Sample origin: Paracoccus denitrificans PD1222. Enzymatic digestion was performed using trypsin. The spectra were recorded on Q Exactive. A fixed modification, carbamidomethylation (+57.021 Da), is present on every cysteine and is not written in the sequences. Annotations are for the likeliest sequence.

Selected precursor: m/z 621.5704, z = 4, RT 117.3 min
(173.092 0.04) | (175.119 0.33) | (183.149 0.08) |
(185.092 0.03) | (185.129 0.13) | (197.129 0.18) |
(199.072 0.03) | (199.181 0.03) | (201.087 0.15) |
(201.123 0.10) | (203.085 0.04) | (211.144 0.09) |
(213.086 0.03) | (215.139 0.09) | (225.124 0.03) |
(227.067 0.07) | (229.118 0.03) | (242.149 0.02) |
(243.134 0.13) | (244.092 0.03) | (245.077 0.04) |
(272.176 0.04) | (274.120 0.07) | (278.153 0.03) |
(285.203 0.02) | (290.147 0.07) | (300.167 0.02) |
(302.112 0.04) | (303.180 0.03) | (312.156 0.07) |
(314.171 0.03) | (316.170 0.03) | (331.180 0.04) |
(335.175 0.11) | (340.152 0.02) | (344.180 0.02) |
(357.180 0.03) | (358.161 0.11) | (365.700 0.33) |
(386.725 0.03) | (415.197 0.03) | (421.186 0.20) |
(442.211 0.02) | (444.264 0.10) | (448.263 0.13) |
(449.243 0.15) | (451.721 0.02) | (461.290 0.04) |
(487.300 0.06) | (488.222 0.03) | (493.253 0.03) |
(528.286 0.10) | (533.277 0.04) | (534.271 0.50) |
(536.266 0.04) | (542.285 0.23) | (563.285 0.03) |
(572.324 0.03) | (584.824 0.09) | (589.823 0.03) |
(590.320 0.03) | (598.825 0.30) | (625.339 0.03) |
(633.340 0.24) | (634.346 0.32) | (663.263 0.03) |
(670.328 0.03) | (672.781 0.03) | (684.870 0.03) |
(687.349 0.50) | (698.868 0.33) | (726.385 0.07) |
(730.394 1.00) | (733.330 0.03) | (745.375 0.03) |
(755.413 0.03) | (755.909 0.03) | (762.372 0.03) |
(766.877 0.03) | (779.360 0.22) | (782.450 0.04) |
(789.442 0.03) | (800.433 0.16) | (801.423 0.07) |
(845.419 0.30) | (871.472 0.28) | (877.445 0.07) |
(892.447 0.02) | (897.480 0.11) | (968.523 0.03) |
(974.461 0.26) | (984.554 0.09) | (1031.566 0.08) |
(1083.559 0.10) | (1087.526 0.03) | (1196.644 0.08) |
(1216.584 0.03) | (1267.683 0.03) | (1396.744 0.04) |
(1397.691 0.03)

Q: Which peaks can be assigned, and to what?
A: {"175.119": "y1 +R", "290.147": "y2 +D", "421.186": "y3 +M", "534.271": "y4 +L", "633.340": "y5 +V", "730.394": "y6 +P", "365.700": "y6++", "845.419": "y7 +D", "974.461": "y8 +E", "1216.584": "y10 +EI", "285.203": "b2 +RK", "782.450": "b7", "897.480": "b8 +D", "449.243": "b8++", "1083.559": "b9 +W", "542.285": "b9++", "1196.644": "b10 +L", "598.825": "b10++", "1267.683": "b11 +A", "634.346": "b11++", "698.868": "b12++ +E", "755.413": "b13++ +I", "877.445": "b15++ +ED", "533.277": "b9-H2O++", "589.823": "b10-H2O++", "625.339": "b11-H2O++", "173.092": "int. AT", "185.092": "int. DP-CO", "185.129": "int. LA", "197.129": "int. PV", "201.087": "int. AE", "201.123": "int. TV", "213.086": "int. DP", "215.139": "int. EI-CO", "225.124": "int. EI-H2O", "227.067": "int. ED-H2O", "229.118": "int. VE", "243.134": "int. EI", "245.077": "int. ED", "274.120": "int. DW-CO", "302.112": "int. DW", "312.156": "int. DPV", "314.171": "int. LAE", "340.152": "int. IED-H2O", "358.161": "int. IED", "415.197": "int. DWL", "590.320": "b10-H2O++ isotope", "755.909": "b13++ isotope"}

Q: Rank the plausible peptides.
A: RKPATVEDWLAEIEDPVLMDR (99%)

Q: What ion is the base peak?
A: The identity of the m/z 730.394 peak is y6: the last 6 residues (PVLMDR), charge 1+.

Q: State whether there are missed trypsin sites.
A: Yes, 1; the enzyme did not cut after R1.